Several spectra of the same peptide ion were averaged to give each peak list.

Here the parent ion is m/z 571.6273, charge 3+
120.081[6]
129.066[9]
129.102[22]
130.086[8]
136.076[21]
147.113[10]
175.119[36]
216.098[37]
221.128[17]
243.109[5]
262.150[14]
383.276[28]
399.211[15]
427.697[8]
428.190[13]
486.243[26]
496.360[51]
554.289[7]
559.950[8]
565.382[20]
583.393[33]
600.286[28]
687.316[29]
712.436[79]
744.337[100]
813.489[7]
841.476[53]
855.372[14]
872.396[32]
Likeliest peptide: RIIISEEQGSNSHSR - firm, 99%
Modified residues: none | Chemical formula: C69H117N25O26 | Theoretical neutral mass: 1711.8602 Da | Explained intensity: 80% | Cleavages seen: 12 of 14 | From protein: Polyphosphate kinase (ppk, P0A7B1) | Position in protein: 60-74 | Organism: Escherichia coli
Labelled peaks: 175.119 = y(1) +R; 262.150 = y(2) +S; 399.211 = y(3) +H; 486.243 = y(4) +S; 600.286 = y(5) +N; 687.316 = y(6) +S; 744.337 = y(7) +G; 872.396 = y(8) +Q; 383.276 = b(3) +RII; 496.360 = b(4) +I; 583.393 = b(5) +S; 712.436 = b(6) +E; 841.476 = b(7) +E; 855.372 = y(8)-NH3; 427.697 = y(8)-H2O(2+); 428.190 = y(8)-NH3(2+); 565.382 = b(5)-H2O; 813.489 = a(7)

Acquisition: The sample was prepared from Escherichia coli. For these spectra the fragmentation method was HCD.